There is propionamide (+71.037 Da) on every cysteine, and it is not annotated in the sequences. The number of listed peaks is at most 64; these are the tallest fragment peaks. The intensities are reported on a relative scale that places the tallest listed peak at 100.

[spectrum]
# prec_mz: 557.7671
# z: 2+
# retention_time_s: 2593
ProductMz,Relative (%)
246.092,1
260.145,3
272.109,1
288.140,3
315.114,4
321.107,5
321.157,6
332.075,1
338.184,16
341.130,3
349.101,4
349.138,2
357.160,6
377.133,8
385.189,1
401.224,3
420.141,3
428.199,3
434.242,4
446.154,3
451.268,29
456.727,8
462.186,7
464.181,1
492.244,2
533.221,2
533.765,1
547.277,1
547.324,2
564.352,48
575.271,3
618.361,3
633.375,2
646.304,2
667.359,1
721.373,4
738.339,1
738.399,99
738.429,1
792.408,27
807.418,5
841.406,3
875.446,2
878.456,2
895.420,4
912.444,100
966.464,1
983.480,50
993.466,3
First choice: MACCLLYR (prob. 99%)
Mods: only the fixed ones
Monoisotopic mass: 1113.5133 Da
Matched intensity: 84%
Peptide ends: one end was not made by the enzyme
Order not fixed by the main ion series: Y7-R8
Fragment assignments: int(AC) (246.092), int(CL-CO) (260.145), int(CL) (288.140), int(CC-CO) (321.107), y2-NH3 (321.157), y2 (338.184), int(CC) (349.101), a3 (349.138), b3 (377.133), int(CLL) (401.224), int(ACC) (420.141), y3-NH3 (434.242), y3 (451.268), y6++ (456.727), int(CCL) (462.186), y7++ (492.244), int(ACCL) (533.221), y4-NH3 (547.324), y4 (564.352), int(CCLL) (575.271), y5-NH3 (721.373), y5 (738.399), y6-NH3 (895.420), y6 (912.444), y7-NH3 (966.464), y7 (983.480)

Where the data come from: The sample analysed here came from Homo sapiens. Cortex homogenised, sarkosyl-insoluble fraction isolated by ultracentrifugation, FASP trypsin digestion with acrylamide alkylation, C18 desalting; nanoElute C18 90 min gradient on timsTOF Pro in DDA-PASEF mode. Recorded for this sample: material: cerebral cortex; clinical group: chronic traumatic encephalopathy; extract: sarkosyl-insoluble fraction. The digestion used trypsin. MS/MS acquired on timsTOF Pro.